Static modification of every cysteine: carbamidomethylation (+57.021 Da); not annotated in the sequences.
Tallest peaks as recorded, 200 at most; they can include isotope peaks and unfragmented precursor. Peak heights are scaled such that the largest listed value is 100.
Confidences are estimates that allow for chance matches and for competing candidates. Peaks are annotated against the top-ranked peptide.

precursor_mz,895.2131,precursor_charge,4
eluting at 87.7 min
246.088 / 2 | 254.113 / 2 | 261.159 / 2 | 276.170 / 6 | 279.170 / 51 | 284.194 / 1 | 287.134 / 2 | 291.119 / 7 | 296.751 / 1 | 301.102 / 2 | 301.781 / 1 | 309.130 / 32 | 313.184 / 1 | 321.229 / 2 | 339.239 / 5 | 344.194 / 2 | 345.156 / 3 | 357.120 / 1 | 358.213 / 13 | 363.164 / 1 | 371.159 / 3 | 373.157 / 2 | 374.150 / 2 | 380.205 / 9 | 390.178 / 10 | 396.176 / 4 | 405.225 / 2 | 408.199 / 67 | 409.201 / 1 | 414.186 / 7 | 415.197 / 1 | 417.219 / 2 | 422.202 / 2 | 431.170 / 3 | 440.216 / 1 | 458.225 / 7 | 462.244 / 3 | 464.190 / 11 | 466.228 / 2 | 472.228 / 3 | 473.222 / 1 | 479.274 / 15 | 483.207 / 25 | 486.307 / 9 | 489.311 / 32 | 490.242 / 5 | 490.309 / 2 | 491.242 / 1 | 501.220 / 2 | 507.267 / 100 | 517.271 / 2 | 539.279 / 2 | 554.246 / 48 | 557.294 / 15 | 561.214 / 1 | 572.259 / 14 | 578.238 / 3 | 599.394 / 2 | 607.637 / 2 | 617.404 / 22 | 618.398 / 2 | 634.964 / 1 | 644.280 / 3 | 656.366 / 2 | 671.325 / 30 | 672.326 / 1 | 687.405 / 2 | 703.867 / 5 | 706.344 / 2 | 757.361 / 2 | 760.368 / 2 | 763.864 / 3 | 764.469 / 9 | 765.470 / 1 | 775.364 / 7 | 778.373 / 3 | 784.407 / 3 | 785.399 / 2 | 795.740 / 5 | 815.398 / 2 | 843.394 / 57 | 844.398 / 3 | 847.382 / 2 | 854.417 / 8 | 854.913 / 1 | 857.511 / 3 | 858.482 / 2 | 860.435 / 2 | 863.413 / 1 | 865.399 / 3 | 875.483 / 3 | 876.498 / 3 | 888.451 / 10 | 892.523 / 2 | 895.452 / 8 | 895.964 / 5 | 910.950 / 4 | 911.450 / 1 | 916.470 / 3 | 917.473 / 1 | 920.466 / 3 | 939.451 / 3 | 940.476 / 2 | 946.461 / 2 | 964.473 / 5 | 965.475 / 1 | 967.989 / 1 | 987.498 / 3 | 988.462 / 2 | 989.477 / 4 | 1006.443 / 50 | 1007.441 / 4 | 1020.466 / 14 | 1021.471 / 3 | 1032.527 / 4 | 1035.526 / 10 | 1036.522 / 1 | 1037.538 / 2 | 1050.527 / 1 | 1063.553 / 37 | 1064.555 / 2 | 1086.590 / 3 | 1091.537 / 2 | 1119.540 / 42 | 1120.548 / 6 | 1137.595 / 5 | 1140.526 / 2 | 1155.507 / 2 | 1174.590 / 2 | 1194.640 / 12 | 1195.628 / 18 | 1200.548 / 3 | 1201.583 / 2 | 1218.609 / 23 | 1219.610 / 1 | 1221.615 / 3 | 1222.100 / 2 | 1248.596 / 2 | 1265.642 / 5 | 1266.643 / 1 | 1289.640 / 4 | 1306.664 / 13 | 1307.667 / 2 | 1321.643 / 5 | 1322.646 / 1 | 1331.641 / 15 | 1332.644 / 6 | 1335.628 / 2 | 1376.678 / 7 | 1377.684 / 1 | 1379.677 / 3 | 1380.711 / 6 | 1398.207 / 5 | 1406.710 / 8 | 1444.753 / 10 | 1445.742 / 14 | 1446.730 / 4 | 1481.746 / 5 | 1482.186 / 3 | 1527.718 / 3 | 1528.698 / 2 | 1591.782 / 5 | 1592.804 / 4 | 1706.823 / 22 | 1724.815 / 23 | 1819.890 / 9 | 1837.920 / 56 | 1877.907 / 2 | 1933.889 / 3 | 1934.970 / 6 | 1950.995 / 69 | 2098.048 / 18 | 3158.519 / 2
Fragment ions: 279.170 y2 +FL; 489.311 y4 +PI; 617.404 y5 +K; 764.469 y6 +F; 892.523 y7 +Q; 1137.595 y9 +MN; 1194.640 y10 +G; 1265.642 y11 +A; 309.130 b3 +GHN; 408.199 b4 +V; 507.267 b5 +V; 778.373 b8 +PSS; 865.399 b9 +S; 964.473 b10 +V; 1063.553 b11 +V; 706.344 b14++ +PHN; 763.864 b15++ +D; 1724.815 b17 +PT; 1837.920 b18 +L; 1950.995 b19 +L; 2098.048 b20 +F; 261.159 y2-H2O; 875.483 y7-NH3; 291.119 b3-H2O; 490.242 b5-NH3; 760.368 b8-H2O; 946.461 b10-H2O; 1706.823 b17-H2O; 854.417 b17-NH3++; 1819.890 b18-H2O; 910.950 b18-NH3++; 1091.537 b21-NH3++; 380.205 a4; 479.274 a5; 246.088 int MN; 276.170 int FK; 287.134 int TNA; 313.184 int NVV; 339.239 int KPI; 345.156 int FTN-H2O; 358.213 int PIF; 363.164 int FTN; 374.150 int MNQ; 390.178 int NQF; 431.170 int GMNQ; 458.225 int PSSSV; 464.190 int PHND; 486.307 int FKPI; 557.294 int PSSSVV; 409.201 b4 iso1; 491.242 b5-NH3 iso1; 765.470 y6 iso1; 854.913 b17-NH3++ iso1; 911.450 b18-NH3++ iso1; 965.475 b10 iso1; 1064.555 b11 iso1; 1266.643 y11 iso1
Peptide: GHNVVPSSSVVPHNDPTLLFTNAGMNQFKPIFL
ID confidence: very strong
Formula: C163H249N43O46S
Precursor error: +1.3 ppm
Intensity explained: 52%
Cleavages seen: 21 of 32
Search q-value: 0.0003
Protein match: Alanine--tRNA ligase (ALA1, A0A8S8ZG11)
Neutral mass: 3576.823 Da
Termini: one end was not made by the enzyme
Order not fixed by the main ion series: G1-N3, P6-S8, P12-N14, P16-T17, T21-N22, M25-N26, P30-I31, F32-L33

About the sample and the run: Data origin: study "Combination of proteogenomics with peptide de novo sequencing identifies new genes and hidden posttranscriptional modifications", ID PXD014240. The material is from Sordaria macrospora. Digestion protease: trypsin.